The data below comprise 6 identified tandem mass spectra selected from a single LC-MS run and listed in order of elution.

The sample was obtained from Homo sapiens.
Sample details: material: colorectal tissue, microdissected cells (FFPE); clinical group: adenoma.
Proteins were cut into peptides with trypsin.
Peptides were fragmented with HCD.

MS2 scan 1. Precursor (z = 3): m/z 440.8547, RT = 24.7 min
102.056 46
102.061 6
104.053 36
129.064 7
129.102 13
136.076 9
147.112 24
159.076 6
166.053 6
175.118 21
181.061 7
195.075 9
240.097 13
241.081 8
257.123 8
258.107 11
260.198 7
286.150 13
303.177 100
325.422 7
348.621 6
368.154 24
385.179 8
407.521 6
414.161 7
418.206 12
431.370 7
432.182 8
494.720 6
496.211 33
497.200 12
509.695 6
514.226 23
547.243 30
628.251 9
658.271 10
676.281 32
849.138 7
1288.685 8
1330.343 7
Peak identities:
102.056 immonium E
104.053 immonium M
175.118 y1
240.097 b2-NH3
257.123 b2
258.107 internal QE
286.150 y2-NH3
303.177 y2
368.154 b3-NH3
385.179 b3
418.206 y3
496.211 b4-H2O
497.200 b4-NH3
514.226 b4
547.243 y4
628.251 b5-NH3
658.271 y5-H2O
676.281 y5
Top candidate: QQQEMEEDQR
Assignment confidence: 99%

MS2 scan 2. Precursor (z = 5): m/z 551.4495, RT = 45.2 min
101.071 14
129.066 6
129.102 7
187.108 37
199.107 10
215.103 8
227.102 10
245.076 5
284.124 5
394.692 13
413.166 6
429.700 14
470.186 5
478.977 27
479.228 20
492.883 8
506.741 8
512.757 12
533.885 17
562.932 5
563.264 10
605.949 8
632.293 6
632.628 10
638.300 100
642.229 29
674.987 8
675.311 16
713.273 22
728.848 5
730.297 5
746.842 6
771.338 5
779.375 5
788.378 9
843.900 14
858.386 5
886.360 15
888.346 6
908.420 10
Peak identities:
101.071 immonium Q
129.066 internal GA
129.102 y1-H2O
187.108 y2-NH3
199.107 internal TP
227.102 internal PE
284.124 b3
394.692 y7 2+
413.166 b4
470.186 b5
562.932 y15 3+
563.264 y15 3+ M+1
605.949 y16 3+
638.300 y17 3+
642.229 b7
713.273 b8
728.848 y13 2+
779.375 y14 2+
788.378 y7
843.900 y15 2+
908.420 y16 2+
Top candidate: DPAEGDGAQPEETPRDGDKPEETQGK
Assignment confidence: 90%

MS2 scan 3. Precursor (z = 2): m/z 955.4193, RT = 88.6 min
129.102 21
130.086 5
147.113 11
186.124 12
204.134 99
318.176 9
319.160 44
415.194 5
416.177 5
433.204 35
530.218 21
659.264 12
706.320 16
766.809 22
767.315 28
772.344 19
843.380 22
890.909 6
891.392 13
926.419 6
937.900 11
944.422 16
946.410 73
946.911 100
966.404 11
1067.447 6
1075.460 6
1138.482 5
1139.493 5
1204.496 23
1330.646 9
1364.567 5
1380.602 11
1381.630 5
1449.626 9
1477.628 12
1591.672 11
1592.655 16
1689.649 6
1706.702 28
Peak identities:
129.102 y1-H2O
130.086 y1-NH3
147.113 y1
186.124 y2-H2O
204.134 y2
319.160 y3
415.194 b3
416.177 y4-NH3
433.204 y4
530.218 b4
659.264 b5
706.320 y6
772.344 b6
843.380 b7
890.909 y15 2+
926.419 b8-H2O
944.422 b8
946.410 precursor-H2O 2+
946.911 precursor-NH3 2+
966.404 y8
1067.447 y9
1075.460 b9
1138.482 y10
1139.493 y10 M+1
1204.496 b10
1380.602 y12
1449.626 a12
1477.628 b12
1591.672 b13
1689.649 b14-NH3
1706.702 b14
Top candidate: EREDEIATMEC[+57.0215]INN[+0.9840]GK
Assignment confidence: 98%

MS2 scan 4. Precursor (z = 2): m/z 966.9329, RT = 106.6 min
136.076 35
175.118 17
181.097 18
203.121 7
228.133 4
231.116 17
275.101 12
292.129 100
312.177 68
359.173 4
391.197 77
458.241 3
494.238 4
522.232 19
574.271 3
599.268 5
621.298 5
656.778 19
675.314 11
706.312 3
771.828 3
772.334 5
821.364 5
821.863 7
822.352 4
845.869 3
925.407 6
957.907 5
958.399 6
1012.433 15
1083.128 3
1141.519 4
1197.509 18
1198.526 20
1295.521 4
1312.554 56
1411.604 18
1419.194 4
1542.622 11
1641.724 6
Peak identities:
136.076 immonium Y
175.118 y1
203.121 internal VM-CO
228.133 internal QV
231.116 internal VM
275.101 b2-NH3
292.129 b2
312.177 y2
359.173 internal QVM
391.197 b3
458.241 internal QVMV
494.238 a4
522.232 b4
574.271 y4
599.268 y10 2+
621.298 b5
656.778 y11 2+
675.314 y5
706.312 y12 2+
771.828 y13 2+
772.334 y13 2+ M+1
821.364 y14 2+
821.863 y14 2+ M+1
925.407 y7
957.907 precursor-H2O 2+
958.399 precursor-NH3 2+
1012.433 y8
1197.509 y10
1295.521 y11-NH3
1312.554 y11
1411.604 y12
1641.724 y14
Top candidate: YQVMVN[+0.9840]GQSSYTFDHR
Assignment confidence: 95%

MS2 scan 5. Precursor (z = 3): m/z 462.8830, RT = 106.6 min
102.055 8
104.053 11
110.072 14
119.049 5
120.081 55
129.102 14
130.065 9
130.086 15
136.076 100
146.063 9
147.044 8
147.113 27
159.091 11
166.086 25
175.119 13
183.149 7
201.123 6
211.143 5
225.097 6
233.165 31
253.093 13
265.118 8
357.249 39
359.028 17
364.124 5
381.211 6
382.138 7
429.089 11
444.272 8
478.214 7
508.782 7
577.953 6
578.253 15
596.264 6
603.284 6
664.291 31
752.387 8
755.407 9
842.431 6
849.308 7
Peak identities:
102.055 immonium E
110.072 immonium H
129.102 y1-H2O
130.086 y1-NH3
136.076 immonium Y
147.113 y1
159.091 immonium W
265.118 a2
357.249 y3
364.124 internal EDH-H2O
382.138 internal EDH
603.284 y10-H2O 2+
755.407 y6
842.431 y7
Top candidate: YEDHSPWDPLK
Assignment confidence: 90%

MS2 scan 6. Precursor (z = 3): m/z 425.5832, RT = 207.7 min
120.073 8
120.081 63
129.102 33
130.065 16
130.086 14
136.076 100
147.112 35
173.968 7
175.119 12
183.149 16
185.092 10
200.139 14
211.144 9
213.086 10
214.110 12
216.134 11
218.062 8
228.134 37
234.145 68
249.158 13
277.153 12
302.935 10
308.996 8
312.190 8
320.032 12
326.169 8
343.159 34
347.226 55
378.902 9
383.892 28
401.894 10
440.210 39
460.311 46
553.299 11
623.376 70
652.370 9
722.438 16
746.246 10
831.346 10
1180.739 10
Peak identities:
129.102 y1-H2O
130.086 y1-NH3
136.076 immonium Y
147.112 y1
183.149 internal PL-CO
185.092 internal DP-CO
200.139 a2
211.144 internal PL
213.086 internal DP
216.134 y2-H2O
228.134 b2
234.145 y2
249.158 internal YL-CO
277.153 internal YL
312.190 y5 2+
326.169 internal LDP
343.159 b3
347.226 y3
440.210 b4
460.311 y4
553.299 b5
623.376 y5
652.370 b6
722.438 y6
Top candidate: NLDPLVYLLSK
Assignment confidence: 99%